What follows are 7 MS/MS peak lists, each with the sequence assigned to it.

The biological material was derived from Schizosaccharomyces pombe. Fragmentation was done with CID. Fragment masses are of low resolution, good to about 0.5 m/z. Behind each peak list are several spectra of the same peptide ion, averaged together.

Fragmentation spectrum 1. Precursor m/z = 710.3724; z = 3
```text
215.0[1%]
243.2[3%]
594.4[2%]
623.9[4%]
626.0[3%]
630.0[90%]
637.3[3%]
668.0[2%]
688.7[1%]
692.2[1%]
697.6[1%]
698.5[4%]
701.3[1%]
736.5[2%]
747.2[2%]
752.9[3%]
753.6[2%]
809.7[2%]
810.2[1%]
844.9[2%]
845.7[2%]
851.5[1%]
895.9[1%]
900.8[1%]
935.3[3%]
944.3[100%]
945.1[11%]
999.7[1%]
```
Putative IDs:
- LEPTAIVAFHQADVGEYLR (prob. 99%)
Backbone bonds with an ion: 7 of 18
Explained peaks: 637.3 (y5) | 594.4 (y10^2+) | 668.0 (y11^2+) | 752.9 (y13^2+) | 809.7 (y14^2+) | 844.9 (y15^2+) | 944.3 (y17^2+) | 630.0 (y17^3+) | 243.2 (b2) | 747.2 (b14^2+)

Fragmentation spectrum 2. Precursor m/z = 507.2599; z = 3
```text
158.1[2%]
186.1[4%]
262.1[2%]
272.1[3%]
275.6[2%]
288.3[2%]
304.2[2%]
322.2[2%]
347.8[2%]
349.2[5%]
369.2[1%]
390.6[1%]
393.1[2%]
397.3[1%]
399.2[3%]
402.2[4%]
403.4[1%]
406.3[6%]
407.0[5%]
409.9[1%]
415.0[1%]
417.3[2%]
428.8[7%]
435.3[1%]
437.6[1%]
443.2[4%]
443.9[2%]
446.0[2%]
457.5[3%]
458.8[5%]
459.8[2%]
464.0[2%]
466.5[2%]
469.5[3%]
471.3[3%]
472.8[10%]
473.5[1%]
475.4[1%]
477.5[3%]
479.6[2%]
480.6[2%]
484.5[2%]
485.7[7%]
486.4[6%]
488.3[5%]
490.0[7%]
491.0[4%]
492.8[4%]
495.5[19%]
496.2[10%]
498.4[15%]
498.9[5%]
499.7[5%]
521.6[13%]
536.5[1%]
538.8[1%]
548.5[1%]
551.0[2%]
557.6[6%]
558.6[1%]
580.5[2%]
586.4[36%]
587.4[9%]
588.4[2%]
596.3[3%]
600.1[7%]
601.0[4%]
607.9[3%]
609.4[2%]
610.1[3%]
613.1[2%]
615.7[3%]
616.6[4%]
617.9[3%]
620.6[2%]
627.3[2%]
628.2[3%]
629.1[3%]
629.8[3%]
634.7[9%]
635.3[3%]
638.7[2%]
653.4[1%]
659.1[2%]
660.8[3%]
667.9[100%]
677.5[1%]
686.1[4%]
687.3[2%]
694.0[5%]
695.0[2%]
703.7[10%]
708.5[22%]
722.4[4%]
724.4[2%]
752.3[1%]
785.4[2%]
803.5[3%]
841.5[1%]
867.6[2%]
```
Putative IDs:
- NAYGVVISEQHFR (prob. 99%)
Backbone bonds with an ion: 5 of 12
Explained peaks: 803.5 (y6) | 586.4 (y10^2+) | 667.9 (y11^2+) | 703.7 (y12^2+) | 186.1 (b2) | 349.2 (b3) | 406.3 (b4)

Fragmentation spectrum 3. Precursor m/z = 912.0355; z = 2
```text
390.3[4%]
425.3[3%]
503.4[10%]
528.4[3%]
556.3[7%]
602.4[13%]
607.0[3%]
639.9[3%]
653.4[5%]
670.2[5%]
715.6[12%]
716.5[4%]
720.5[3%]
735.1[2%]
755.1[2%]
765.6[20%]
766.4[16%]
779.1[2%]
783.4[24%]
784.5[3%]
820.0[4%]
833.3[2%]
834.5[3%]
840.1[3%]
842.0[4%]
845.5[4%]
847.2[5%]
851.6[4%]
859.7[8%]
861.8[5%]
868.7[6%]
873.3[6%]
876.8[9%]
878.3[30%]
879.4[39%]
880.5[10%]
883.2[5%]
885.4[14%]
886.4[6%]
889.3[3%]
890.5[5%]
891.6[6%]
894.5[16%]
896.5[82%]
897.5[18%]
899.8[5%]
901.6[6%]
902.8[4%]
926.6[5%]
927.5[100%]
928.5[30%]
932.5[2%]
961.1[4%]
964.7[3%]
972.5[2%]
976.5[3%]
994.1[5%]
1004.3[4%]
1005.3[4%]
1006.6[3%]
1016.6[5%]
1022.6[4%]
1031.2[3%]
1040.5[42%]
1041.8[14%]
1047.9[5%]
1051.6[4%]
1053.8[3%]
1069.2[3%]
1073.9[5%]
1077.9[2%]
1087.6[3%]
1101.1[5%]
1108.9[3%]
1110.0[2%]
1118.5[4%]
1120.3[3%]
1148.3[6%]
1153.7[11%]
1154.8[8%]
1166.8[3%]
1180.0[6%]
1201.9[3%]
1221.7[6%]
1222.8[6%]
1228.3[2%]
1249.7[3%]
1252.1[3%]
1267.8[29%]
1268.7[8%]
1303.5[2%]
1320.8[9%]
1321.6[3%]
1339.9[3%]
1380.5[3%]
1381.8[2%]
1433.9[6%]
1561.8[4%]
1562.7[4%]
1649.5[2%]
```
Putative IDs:
- SLELINLIPDIVIQSR (prob. 99%)
Backbone bonds with an ion: 9 of 15
Explained peaks: 390.3 (y3) | 503.4 (y4) | 602.4 (y5) | 715.6 (y6) | 927.5 (y8) | 1040.5 (y9) | 1153.7 (y10) | 1267.8 (y11) | 556.3 (b5) | 783.4 (b7) | 896.5 (b8) | 1221.7 (b11) | 1320.8 (b12) | 1433.9 (b13) | 1561.8 (b14) | 1022.6 (y9-H2O) | 1249.7 (y11-H2O) | 859.7 (y15-H2O^2+) | 425.3 (b4-H2O) | 653.4 (b6-NH3) | 765.6 (b7-H2O) | 879.4 (b8-NH3) | 976.5 (b9-NH3) | 528.4 (a5) | 716.5 (y6 M+1) | 784.5 (b7 M+1) | 880.5 (b8-NH3 M+1) | 897.5 (b8 M+1) | 928.5 (y8 M+1) | 1154.8 (y10 M+1) | 1268.7 (y11 M+1) | 1562.7 (b14 M+1)

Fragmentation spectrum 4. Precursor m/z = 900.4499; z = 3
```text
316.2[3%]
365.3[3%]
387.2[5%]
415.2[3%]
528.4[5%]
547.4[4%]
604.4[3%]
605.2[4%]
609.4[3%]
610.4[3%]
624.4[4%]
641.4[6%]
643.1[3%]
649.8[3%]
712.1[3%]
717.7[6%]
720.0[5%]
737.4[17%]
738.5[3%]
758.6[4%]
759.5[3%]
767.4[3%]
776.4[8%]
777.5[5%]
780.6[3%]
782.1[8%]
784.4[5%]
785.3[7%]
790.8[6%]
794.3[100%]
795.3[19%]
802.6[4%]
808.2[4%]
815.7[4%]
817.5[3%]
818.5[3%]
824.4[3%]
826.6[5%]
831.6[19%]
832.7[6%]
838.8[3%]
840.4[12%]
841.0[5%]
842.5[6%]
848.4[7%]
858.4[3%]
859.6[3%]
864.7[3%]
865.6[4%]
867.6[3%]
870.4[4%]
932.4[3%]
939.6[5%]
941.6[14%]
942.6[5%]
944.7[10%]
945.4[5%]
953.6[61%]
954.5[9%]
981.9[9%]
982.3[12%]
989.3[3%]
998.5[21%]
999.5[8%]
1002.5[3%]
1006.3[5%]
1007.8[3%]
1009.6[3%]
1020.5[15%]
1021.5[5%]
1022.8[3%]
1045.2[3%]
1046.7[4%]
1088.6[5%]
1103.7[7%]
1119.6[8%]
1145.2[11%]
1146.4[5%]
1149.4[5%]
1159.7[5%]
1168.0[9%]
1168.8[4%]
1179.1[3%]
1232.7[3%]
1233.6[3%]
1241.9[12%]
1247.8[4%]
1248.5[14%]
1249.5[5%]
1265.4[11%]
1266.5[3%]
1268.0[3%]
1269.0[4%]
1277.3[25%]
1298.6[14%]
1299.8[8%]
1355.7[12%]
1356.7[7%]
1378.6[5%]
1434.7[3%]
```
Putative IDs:
- QQFDAADKFDVPFAVILGQDEFAK (prob. 99%)
Backbone bonds with an ion: 8 of 23
Explained peaks: 365.3 (y3) | 609.4 (y5) | 737.4 (y6) | 794.3 (y7) | 1020.5 (y9) | 1119.6 (y10) | 1434.7 (y13) | 1265.4 (b11) | 840.4 (b15^2+) | 953.6 (b17^2+) | 982.3 (b18^2+) | 1168.0 (b21^2+) | 1241.9 (b22^2+) | 1248.5 (b11-NH3) | 782.1 (b14-H2O^2+) | 831.6 (b15-H2O^2+) | 944.7 (b17-H2O^2+) | 1277.3 (b23^2+ or y23-H2O^2+) | 738.5 (y6 M+1) | 795.3 (y7 M+1) | 1021.5 (y9 M+1) | 1249.5 (b11-NH3 M+1) | 1266.5 (b11 M+1)

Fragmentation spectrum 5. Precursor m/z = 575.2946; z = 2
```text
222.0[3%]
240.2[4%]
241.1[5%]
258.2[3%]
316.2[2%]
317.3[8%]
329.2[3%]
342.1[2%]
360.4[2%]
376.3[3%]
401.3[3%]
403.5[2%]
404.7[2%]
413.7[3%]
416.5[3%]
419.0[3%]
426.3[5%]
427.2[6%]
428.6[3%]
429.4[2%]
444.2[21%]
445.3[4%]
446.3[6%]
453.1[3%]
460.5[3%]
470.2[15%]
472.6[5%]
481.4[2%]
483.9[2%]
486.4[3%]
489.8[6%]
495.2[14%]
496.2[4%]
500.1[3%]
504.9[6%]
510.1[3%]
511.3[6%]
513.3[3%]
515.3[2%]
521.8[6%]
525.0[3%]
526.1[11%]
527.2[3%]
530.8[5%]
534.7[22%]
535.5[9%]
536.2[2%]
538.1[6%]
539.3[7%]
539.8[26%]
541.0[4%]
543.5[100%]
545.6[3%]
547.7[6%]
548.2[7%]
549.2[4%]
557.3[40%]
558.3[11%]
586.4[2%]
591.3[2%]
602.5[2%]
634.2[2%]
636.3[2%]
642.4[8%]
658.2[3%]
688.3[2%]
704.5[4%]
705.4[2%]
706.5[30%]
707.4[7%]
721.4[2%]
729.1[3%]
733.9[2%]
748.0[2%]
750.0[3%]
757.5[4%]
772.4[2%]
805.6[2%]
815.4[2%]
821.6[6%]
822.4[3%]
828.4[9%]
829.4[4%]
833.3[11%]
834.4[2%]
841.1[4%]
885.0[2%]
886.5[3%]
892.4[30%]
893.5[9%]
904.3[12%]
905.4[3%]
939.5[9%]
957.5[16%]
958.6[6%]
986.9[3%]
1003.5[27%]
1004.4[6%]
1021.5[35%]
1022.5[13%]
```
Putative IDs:
- KEADM(+15.99)IEAVK (prob. 99%)
Backbone bonds with an ion: 9 of 9
Explained peaks: 317.3 (y3) | 446.3 (y4) | 706.5 (y6) | 892.4 (y8) | 1021.5 (y9) | 258.2 (b2) | 329.2 (b3) | 444.2 (b4) | 591.3 (b5) | 833.3 (b7) | 904.3 (b8) | 1003.5 (b9) | 240.2 (b2-H2O) | 241.1 (b2-NH3) | 426.3 (b4-H2O) | 427.2 (b4-NH3) | 815.4 (b7-H2O) | 445.3 (b4 M+1) | 707.4 (y6 M+1) | 834.4 (b7 M+1) | 893.5 (y8 M+1) | 905.4 (b8 M+1) | 1022.5 (y9 M+1)

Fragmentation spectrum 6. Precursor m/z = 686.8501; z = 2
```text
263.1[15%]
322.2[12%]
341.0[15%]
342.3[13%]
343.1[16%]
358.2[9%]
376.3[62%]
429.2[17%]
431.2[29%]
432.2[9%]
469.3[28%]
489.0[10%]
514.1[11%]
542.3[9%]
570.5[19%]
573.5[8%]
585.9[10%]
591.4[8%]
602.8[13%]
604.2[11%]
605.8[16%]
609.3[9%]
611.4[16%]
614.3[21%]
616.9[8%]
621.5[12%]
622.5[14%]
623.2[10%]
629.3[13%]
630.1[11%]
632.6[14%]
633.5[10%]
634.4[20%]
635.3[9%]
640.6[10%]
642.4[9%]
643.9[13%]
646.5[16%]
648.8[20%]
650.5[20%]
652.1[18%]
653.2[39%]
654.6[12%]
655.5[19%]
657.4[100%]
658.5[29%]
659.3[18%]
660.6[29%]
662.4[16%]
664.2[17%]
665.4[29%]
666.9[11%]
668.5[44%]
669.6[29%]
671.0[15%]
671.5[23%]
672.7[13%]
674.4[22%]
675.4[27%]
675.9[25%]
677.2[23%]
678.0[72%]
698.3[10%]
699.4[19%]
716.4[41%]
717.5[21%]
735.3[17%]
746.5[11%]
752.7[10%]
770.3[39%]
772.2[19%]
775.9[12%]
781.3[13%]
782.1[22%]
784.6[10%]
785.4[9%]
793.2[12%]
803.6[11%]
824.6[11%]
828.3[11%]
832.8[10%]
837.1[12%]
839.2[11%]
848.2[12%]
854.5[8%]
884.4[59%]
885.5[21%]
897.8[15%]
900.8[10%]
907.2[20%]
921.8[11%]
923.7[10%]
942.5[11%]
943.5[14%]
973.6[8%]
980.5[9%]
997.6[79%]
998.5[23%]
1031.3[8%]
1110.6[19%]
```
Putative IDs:
- M(+15.99)DILNISTFFR (prob. 99%)
Backbone bonds with an ion: 7 of 10
Explained peaks: 322.2 (y2) | 469.3 (y3) | 657.4 (y5) | 770.3 (y6) | 884.4 (y7) | 997.6 (y8) | 1110.6 (y9) | 263.1 (b2) | 376.3 (b3) | 716.4 (b6) | 358.2 (b3-H2O) | 699.4 (b6-NH3) | 678.0 (prec-H2O^2+) | 658.5 (y5 M+1) | 717.5 (b6 M+1) | 885.5 (y7 M+1) | 998.5 (y8 M+1)

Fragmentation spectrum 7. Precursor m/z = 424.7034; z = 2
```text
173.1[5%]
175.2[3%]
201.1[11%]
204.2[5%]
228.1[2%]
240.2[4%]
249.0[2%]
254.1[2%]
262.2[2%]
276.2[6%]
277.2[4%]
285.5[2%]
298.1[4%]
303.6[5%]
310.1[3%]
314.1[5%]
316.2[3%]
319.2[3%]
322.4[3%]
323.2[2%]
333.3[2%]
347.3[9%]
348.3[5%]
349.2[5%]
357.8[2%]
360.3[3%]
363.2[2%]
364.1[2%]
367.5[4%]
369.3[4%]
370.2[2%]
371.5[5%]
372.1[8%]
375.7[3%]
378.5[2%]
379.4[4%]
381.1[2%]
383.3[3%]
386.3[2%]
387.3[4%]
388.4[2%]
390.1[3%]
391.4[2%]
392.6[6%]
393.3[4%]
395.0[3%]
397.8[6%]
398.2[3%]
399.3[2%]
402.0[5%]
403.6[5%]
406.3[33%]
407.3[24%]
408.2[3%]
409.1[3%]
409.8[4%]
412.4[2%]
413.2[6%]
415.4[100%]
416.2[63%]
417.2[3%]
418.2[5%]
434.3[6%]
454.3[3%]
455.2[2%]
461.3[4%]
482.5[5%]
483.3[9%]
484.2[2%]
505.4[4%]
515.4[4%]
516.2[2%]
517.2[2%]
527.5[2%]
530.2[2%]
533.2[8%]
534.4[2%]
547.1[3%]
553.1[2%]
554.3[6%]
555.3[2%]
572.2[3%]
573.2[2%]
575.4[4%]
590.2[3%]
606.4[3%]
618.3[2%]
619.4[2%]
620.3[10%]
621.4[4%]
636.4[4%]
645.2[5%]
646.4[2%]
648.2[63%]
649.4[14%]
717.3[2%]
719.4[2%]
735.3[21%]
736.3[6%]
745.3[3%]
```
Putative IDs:
- LSDVDDGK (prob. 99%)
Backbone bonds with an ion: 5 of 7
Explained peaks: 204.2 (y2) | 319.2 (y3) | 533.2 (y5) | 648.2 (y6) | 735.3 (y7) | 201.1 (b2) | 316.2 (b3) | 530.2 (b5) | 645.2 (b6) | 298.1 (b3-H2O) | 173.1 (a2) | 736.3 (y7 M+1)